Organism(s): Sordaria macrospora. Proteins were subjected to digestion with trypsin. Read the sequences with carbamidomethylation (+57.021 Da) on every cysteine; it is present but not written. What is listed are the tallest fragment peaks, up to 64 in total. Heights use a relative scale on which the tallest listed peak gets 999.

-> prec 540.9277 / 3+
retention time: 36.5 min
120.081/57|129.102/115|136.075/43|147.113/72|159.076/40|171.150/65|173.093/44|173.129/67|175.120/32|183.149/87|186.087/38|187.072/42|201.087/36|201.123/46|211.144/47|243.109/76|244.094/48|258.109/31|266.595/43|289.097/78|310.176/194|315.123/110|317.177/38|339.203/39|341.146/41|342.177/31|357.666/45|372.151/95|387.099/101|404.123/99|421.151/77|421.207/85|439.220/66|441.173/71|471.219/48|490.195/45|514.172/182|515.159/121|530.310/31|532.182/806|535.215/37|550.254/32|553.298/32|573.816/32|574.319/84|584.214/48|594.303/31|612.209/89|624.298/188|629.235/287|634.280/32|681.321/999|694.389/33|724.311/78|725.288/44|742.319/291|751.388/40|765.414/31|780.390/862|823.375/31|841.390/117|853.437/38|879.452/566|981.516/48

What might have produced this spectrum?
QDCQPLVVGGQEYK
Match probability: 99%

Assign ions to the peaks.
y1-H2O	129.102
immonium Y	136.075
y1	147.113
internal-PL-CO	183.149
internal-GQ	186.087
internal-PL	211.144
internal-GGQ	243.109
b2	244.094
internal-QE	258.109
internal-CQ	289.097
y2	310.176
internal-QPL	339.203
internal-VGGQ	342.177
internal-GGQE	372.151
b3-NH3	387.099
b3	404.123
y3-H2O	421.207
y3	439.220
b4-H2O	514.172
b4-NH3	515.159
b4	532.182
y4-NH3	550.254
b5-NH3	612.209
y5	624.298
b5	629.235
y6	681.321
b6-H2O	724.311
b6-NH3	725.288
b6	742.319
y7	780.390
b7-H2O	823.375
b7	841.390
y8	879.452

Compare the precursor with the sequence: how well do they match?
Since the calculated m/z is 540.9277, the error works out to -0.1 ppm.

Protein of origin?
Cupin type-2 domain-containing protein (SMACR_03348, A0A8S8ZK08), residues 165 to 178.

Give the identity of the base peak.
The ion y6 accounts for m/z 681.321: the last 6 residues (GGQEYK), charge 1+.

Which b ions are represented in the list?
b2, b3, b4, b5, b6 and b7.